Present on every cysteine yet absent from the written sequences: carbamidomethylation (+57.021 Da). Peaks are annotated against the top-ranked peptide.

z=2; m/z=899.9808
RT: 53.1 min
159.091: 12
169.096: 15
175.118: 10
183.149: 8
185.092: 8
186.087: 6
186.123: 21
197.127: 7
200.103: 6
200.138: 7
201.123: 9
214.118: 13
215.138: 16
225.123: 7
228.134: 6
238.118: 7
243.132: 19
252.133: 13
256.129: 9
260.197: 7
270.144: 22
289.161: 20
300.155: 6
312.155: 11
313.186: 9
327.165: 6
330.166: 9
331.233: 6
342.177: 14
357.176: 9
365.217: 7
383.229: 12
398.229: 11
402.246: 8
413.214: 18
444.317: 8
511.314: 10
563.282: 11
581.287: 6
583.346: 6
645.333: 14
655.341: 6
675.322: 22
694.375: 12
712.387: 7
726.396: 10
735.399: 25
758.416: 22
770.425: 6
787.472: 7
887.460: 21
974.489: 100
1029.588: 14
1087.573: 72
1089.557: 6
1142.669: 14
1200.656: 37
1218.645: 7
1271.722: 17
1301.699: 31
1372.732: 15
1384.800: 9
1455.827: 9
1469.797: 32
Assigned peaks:
- y(9), 974.489
- y(10), 1087.573
- y(11), 1200.656
- y(14), 1469.797
- y(12), 1301.699
- y(14)++, 735.399
- internal PAT, 270.144
- y(7), 758.416
- y(8), 887.460
- y(3), 289.161
- b(2), 243.132
- a(2), 215.138
- y(13), 1372.732
- internal PA, 169.096
- y(6), 645.333
- internal PAT-H2O, 252.133
- internal PATL, 383.229
- b(7)-H2O, 694.375
- b(3)-H2O, 312.155
- y(14)-H2O++, 726.396
- y(1), 175.118
- internal SPA, 256.129
- b(3), 330.166
- internal LS, 201.123
- internal ELN, 357.176
- internal SP, 185.092
- y(4), 402.246
- internal LN-CO, 200.138
- b(7), 712.387
- internal SPA-H2O, 238.118
- b(2)-H2O, 225.123
- internal EIG, 300.155
- internal LN, 228.134
- internal PATLLS, 583.346
- b(6)-H2O, 581.287
Match: ELSPATLLSELNEIGGR 99%
Mods: none | Calculated mass: 1797.9472 Da | Precursor mass error: -0.1 ppm | Matched intensity: 68% | Cleavages seen: 13 of 16 | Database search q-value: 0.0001

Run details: Sample from Nicotiana benthamiana. The protease here was trypsin. MS instrument: Q Exactive | fragmentation: HCD.